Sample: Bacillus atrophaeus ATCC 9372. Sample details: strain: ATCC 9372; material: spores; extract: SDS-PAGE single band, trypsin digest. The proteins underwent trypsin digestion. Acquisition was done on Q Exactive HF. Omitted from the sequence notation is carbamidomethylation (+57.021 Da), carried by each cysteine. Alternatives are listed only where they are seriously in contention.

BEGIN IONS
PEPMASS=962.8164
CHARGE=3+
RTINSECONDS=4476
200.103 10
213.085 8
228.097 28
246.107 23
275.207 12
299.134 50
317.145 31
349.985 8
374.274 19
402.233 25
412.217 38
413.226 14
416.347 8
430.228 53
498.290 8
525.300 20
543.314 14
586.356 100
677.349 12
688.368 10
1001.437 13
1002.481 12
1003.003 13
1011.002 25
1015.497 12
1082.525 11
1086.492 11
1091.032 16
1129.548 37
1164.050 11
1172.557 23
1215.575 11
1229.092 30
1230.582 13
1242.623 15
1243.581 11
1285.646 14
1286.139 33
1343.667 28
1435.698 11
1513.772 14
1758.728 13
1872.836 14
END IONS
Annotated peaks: DP internal (213.085); b3-H2O (228.097); b3 (246.107); y2 (275.207); b4-H2O (299.134); b4 (317.145); y3 (374.274); a5 (402.233); b5-H2O (412.217); b5 (430.228); b6-H2O (525.300); b6 (543.314); y5 (586.356); b7-H2O (688.368); y19-NH3^2+ (1002.481); y19^2+ (1011.002); y9 (1015.497); b10-H2O (1082.525); y20^2+ (1091.032); y10 (1129.548); y21-NH3^2+ (1164.050); y21^2+ (1172.557); y22^2+ (1229.092); y11 (1242.623); y23^2+ (1285.646); y23^2+ iso1 (1286.139); y12 (1343.667); y14 (1513.772)
Peptide call: SGTALIYCPHTTAGITINENADPDVKK [confident]
Elemental formula: C124H200N34O43S
Theoretical neutral mass: 2885.4229 Da
Error: +1.5 ppm
Share of listed intensity explained: 81%
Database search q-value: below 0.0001
Protein match: YjbQ family protein (BATR1942_13475, A0ABN3ZH30)
Residues: 33-59
Observed mass: 2885.427 Da
Residues whose order the peaks leave open: S1-T3, P9-A13, G14-I15, E19-D22, P23-D24